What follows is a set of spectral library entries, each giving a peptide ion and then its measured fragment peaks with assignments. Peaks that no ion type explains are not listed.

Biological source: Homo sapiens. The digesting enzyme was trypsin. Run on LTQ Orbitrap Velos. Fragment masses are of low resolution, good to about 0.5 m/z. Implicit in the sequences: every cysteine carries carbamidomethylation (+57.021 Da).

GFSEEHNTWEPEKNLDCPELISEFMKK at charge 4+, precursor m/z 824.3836
553.3 19 y4
611.4 18 y10²⁺
682.4 17 y5
691.4 53 y11²⁺
769.5 87 y6
798.3 24 y19³⁺
870.4 17 y21³⁺
882.3 62 y7
883.5 22 y7 iso1
915.9 36 y22³⁺
926.7 18 y15²⁺
957.4 33 b16²⁺
995.6 34 y8
1037.6 76 b17²⁺
1039.7 100 y17²⁺
1088.5 19 b9
1150.7 98 b19²⁺
1207.2 33 b20²⁺
1217.2 67 b10
1218.4 43 b10 iso1
Conf.: 99%

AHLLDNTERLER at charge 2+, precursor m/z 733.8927
322.2 49 b3
417.2 23 y3 or b4-H2O
459.2 31 y7²⁺
550.4 51 b5
573.3 36 y4
630.0 25 y10²⁺
647.1 13 b11²⁺ or b6-NH3
698.2 26 y11²⁺
876.5 15 b8-H2O
894.5 16 b8
917.4 100 y7
918.6 38 y7 iso1
1292.5 65 b11
1293.5 23 b11 iso1
Conf.: 99%

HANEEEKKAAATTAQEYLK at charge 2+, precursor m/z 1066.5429
710.2 20 b6
838.4 19 b7
839.5 10 b7 iso1
852.3 15 y7
855.5 14 b16²⁺
936.9 21 b17²⁺
953.4 21 y8
962.7 34 y17²⁺
966.5 18 b8
993.6 100 b18²⁺
998.1 13 y18²⁺
1019.2 14 b9-H2O
1024.4 19 y9
1095.3 17 y10
1108.5 22 b10
1109.5 10 b10 iso1
1166.4 38 y11
1167.6 22 y11 iso1
1179.4 31 b11
1294.4 27 y12
1422.6 18 y13
1423.7 12 y13 iso1
1709.5 10 b16
Conf.: 99%

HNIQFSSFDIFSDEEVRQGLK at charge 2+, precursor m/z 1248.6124
493.1 14 b4
700.3 21 y6
940.4 17 y8-H2O
958.6 33 y8
1073.4 16 y9
1076.3 61 b9
1077.4 23 b9 iso1
1123.2 14 y19²⁺
1160.5 15 y10
1175.8 100 b20²⁺
1179.9 26 y20²⁺
1420.7 49 y12
1421.6 40 y12 iso1
1517.7 9 y13-H2O
1535.7 16 y13
1538.6 25 b13
1539.5 11 b13 iso1
1769.8 9 y15
1796.8 9 b15
1797.7 12 b15 iso1
Conf.: 99%

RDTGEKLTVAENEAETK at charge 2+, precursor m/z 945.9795
559.2 62 b5
687.2 44 b6
691.1 40 y6
782.4 30 b7-H2O
800.2 56 b7
822.6 57 b15²⁺
883.4 22 b8-H2O
891.4 97 y8
901.6 23 b8
937.1 48 parent-H2O²⁺
1000.5 100 b9
1001.4 28 b9 iso1
1091.5 32 y10
1200.5 100 b11
1314.4 22 b12
1332.5 25 y12
1443.6 43 b13
1444.5 31 b13 iso1
1514.6 25 b14
1643.6 40 b15
Conf.: 99%